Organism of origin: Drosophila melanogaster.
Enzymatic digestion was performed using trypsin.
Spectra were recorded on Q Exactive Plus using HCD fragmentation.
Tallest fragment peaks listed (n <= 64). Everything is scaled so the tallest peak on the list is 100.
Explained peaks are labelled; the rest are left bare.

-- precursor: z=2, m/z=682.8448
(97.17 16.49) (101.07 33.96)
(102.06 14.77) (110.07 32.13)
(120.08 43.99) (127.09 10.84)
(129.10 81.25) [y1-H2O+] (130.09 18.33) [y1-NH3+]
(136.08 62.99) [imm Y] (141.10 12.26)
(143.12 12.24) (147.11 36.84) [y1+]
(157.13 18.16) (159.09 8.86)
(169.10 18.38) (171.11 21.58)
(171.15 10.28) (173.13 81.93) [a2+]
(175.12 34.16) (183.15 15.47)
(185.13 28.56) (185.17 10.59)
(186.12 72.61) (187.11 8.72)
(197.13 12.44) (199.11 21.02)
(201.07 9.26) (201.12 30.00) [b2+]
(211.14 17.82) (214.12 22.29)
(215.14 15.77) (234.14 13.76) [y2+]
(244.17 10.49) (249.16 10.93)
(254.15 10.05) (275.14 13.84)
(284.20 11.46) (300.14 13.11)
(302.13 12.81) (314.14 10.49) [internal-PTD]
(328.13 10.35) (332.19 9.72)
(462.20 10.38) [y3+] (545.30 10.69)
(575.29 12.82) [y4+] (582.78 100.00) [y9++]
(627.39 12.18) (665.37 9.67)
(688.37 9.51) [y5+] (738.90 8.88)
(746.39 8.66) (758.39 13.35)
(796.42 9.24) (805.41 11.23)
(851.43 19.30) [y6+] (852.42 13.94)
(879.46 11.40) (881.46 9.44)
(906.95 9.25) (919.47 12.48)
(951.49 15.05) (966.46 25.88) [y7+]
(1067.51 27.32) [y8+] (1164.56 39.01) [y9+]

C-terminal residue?
The residue is lysine (K).

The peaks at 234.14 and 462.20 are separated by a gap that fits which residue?
Gap: 228.06 | Match: cysteine (C) with N-ethylmaleimide | Residue mass: 228.06

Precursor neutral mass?
1363.675 Da, obtained as 2 × (m/z − 1.00728).

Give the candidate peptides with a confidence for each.
TVPTDYILC[Nethylmaleimide]SK, high, 99%

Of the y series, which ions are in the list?
y1, y2, y3, y4, y5, y6, y7, y8 and y9.

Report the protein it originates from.
GH01043p (Dmel\CG8064, Q9VE98), residues 439 to 449.

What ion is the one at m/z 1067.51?
m/z 1067.51 corresponds to y8+, i.e. the last 8 residues (TDYILCSK), charge 1+.

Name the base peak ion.
You are looking at y9++ at m/z 582.78, which corresponds to the last 9 residues (PTDYILCSK), charge 2+.